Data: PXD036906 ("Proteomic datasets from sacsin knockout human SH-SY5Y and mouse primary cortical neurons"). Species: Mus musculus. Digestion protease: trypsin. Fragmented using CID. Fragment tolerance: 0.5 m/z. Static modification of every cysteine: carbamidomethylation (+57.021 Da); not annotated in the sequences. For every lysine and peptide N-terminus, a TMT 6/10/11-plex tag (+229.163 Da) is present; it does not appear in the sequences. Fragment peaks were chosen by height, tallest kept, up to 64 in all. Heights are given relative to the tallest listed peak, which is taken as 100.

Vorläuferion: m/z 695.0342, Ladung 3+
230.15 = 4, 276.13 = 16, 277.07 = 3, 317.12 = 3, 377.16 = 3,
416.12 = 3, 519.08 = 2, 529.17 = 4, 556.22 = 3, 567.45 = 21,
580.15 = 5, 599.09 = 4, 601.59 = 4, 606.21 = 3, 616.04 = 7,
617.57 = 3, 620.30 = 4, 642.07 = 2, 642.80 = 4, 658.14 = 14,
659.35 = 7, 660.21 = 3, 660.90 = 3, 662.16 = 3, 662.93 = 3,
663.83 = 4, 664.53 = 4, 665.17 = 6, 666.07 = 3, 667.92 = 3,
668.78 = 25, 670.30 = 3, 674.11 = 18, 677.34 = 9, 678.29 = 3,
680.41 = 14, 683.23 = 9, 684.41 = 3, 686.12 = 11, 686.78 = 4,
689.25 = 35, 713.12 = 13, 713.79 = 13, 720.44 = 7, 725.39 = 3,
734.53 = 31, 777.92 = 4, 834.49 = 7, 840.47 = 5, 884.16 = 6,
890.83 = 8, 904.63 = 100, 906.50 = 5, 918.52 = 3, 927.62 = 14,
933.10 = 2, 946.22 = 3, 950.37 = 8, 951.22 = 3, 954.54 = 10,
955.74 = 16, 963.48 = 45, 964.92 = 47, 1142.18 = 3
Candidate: SVIEYECKPNETR
Estimated confidence: 0.99
Modifications: only the fixed ones
Elemental formula: C84[13C]8H149N21[15N]2O29S
Theoretical neutral mass: 2082.0821 Da
Share of listed intensity explained: 43%
Cleavages seen: 8 of 12
From protein: CB1 cannabinoid receptor-interacting protein 1 (Cnrip1, Q5M8N0)
Residues: 141-153
Species: Mus musculus
Neutral mass: 2082.081 Da
Order not fixed by the main ion series: Y5-E6, C7-K8, N10-E11, T12-R13
Fragment ions: 276.13 [y2] | 317.12 [b1] | 416.12 [b2] | 519.08 [y4] | 529.17 [b3] | 567.45 [y7^2] | 599.09 [y5-NH3] | 616.04 [y5] | 658.14 [b4] | 689.25 [parent-H2O^3] | 713.79 [y9^2] | 734.53 [b8^2] | 777.92 [y10^2] | 834.49 [y11^2] | 904.63 [b11^2] | 950.37 [b6] | 951.22 [b6 isotope]